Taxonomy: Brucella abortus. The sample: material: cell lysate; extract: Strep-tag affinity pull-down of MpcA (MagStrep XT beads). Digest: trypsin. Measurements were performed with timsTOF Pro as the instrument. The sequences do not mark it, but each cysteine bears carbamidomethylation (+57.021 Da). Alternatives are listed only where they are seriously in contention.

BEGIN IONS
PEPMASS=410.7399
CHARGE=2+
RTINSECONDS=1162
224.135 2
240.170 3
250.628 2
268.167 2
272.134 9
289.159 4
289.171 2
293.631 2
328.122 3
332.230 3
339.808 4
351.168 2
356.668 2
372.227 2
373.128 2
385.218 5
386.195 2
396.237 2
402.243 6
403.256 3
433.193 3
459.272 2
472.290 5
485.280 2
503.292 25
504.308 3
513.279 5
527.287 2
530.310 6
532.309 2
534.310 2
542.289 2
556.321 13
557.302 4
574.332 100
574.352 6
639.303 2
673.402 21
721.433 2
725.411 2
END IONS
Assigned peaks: y4-H2O at 459.272 | b4 at 472.290 | y5-NH3 at 557.302 | y5 at 574.332
Proposed peptides:
* VFPKAMK | possible
Precursor neutral mass: 819.465 Da